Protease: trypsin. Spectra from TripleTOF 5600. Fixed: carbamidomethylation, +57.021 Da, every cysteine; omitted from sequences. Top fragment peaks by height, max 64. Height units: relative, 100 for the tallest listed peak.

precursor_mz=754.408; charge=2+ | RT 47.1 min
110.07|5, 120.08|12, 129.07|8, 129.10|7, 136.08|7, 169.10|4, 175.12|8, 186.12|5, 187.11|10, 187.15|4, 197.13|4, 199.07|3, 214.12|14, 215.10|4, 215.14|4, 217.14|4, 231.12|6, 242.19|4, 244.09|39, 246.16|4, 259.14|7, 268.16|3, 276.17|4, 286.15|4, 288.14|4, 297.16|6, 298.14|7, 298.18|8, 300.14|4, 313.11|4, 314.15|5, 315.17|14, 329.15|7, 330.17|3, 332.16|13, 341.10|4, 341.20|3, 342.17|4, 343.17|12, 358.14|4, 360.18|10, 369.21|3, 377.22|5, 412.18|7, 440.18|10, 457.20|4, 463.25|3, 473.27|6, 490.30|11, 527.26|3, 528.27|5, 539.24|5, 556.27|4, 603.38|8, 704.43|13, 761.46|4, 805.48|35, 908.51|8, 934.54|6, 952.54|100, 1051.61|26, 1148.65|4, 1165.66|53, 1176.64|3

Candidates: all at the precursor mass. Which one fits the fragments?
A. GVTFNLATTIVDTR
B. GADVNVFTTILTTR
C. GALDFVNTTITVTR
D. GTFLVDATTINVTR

B

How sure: very high
What each peak is: imm. F (120.08), b2 (129.07), y1 (175.12), int. VN-CO (186.12), int. DV-CO (187.11), int. TI-H2O (197.13), int. VN (214.12), int. DV (215.10), int. TI (215.14), b3 (244.09), y2-NH3 (259.14), y2 (276.17), a4 (315.17), b4 (343.17), y3-NH3 (360.18), y3 (377.22), b5-NH3 (440.18), b5 (457.20), y4-NH3 (473.27), y4 (490.30), b6-NH3 (539.24), b6 (556.27), y5 (603.38), y6 (704.43), y7 (805.48), y8-H2O (934.54), y8 (952.54), y9 (1051.61), y10-NH3 (1148.65), y10 (1165.66)